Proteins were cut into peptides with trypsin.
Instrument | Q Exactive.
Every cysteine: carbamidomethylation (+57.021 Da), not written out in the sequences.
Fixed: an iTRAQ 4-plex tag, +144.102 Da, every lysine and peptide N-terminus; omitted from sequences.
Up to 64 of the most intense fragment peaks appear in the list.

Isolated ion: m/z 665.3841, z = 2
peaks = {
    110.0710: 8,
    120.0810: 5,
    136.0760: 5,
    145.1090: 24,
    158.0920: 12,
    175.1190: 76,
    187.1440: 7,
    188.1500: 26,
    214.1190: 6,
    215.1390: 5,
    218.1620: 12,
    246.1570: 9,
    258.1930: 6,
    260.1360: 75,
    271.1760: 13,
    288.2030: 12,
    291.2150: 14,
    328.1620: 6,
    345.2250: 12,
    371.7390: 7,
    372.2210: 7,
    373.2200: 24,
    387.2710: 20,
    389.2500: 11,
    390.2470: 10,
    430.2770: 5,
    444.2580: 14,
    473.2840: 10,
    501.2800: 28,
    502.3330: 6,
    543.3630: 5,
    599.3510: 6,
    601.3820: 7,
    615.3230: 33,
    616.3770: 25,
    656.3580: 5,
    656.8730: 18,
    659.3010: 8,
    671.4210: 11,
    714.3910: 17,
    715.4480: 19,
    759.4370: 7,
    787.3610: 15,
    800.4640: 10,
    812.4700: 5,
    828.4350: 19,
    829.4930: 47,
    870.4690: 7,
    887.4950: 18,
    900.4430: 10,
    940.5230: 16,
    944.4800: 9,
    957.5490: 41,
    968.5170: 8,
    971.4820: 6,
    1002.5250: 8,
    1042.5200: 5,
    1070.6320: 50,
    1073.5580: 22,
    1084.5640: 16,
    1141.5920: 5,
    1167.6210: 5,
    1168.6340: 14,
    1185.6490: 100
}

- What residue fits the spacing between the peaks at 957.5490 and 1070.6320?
  Delta = 113.0830; match: leucine or isoleucine (L/I) (residue mass 113.0841).

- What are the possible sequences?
  DLQNVNITLR
Conf.: 99%
Not ruled out: nothing close

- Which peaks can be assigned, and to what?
  175.1190,y1
288.2030,y2
389.2500,y3
502.3330,y4
616.3770,y5
715.4480,y6
829.4930,y7
957.5490,y8
1070.6320,y9
260.1360,b1
373.2200,b2
501.2800,b3
615.3230,b4
714.3910,b5
828.4350,b6
158.0920,y1-NH3
271.1760,y2-NH3
372.2210,y3-NH3
599.3510,y5-NH3
812.4700,y7-NH3
940.5230,y8-NH3
345.2250,a2
473.2840,a3
656.8730,precursor-NH3++
187.1440,int(IT-CO)
214.1190,int(NV)
215.1390,int(IT)
328.1620,int(NVN)
145.1090,whole tag